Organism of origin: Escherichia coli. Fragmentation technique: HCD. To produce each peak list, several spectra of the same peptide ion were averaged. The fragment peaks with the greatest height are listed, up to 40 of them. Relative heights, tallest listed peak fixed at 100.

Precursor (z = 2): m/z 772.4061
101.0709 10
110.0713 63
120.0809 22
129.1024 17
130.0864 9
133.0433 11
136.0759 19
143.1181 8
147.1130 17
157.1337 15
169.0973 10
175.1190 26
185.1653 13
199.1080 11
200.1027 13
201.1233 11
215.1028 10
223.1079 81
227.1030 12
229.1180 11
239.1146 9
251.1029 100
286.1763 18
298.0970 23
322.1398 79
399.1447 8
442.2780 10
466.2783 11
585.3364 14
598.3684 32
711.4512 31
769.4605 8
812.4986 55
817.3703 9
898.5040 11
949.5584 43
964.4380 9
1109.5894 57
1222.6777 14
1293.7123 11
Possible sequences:
1) SYAIC(cam)HTLGVRPGL	0.99
Chemical formula: C68H110N20O19S | Theoretical neutral mass: 1542.7977 Da | Backbone bonds with an ion: 9 of 13 | Taxon: Escherichia coli
Fragment annotation: 251.10 [b(2)], 223.11 [a(2)], 322.14 [b(3)], 110.07 [Imm-H], 1109.59 [y(10)], 812.50 [y(8)], 949.56 [y(9)], 598.37 [y(6)], 711.45 [y(7)], 298.10 [internal C(cam)H], 136.08 [Imm-Y], 286.18 [y(3)], 1222.68 [y(11)], 1293.71 [y(12)], 466.28 [y(9)-H2O²⁺], 133.04 [Imm-C(cam)], 442.28 [y(4)], 239.11 [internal HT], 399.14 [internal C(cam)HT]